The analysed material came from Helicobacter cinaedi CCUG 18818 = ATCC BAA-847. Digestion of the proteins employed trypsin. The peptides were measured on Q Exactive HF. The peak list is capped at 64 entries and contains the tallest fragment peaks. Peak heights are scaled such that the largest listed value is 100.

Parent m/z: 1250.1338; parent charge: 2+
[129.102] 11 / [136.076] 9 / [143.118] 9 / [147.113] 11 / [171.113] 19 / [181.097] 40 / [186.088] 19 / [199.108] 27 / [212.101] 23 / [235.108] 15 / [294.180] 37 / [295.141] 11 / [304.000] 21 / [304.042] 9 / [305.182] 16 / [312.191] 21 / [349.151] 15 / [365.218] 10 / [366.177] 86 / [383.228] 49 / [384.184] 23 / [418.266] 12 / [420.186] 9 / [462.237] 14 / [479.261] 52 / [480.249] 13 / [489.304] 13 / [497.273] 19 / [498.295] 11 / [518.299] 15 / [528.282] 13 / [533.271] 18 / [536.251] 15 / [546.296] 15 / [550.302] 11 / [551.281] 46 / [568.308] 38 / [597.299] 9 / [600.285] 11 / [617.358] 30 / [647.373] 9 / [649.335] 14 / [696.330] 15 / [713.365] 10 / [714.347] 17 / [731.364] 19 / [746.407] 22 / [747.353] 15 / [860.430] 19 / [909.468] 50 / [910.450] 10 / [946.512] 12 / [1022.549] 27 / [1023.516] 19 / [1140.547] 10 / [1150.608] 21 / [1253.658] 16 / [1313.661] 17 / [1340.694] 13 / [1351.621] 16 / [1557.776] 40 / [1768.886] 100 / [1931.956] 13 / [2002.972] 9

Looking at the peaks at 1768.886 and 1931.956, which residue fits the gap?
Taking the difference yields 163.070, in agreement with tyrosine (Y), residue mass 163.063.

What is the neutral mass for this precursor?
2498.253 Da; that is (m/z − 1.00728) times 2.

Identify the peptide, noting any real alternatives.
ANPTIAYPNPFYQIYEGAALASK
Probability correct: 99%
Close rivals: none found

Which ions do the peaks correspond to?
y1-H2O 129.102
imm(Y) 136.076
y1 147.113
int PT-CO 171.113
int PT-H2O 181.097
b2 186.088
int PT 199.108
int NP 212.101
int AY 235.108
int PTI-H2O 294.180
y3 305.182
int PTI 312.191
b4-H2O 366.177
int PTIA 383.228
b4 384.184
y4 418.266
b5-H2O 479.261
b5-NH3 480.249
y5 489.304
b5 497.273
int PFYQ 536.251
b6-H2O 550.302
b6-NH3 551.281
b6 568.308
y7 617.358
int PFYQI 649.335
b7-H2O 713.365
b7-NH3 714.347
b7 731.364
y8 746.407
y9 909.468
y10 1022.549
y11 1150.608
y12 1313.661
y14 1557.776
y16 1768.886
y17 1931.956
y18 2002.972

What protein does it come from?
Aminotransferase (HCBAA847_1753, A0AAI8MNS3), residues 110 to 132.

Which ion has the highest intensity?
The annotation at m/z 1768.886 is y16, which stands for the last 16 residues (PNPFYQIYEGAALASK), charge 1+.

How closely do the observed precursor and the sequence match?
The error is +1.9 ppm relative to the theoretical m/z of 1250.1314.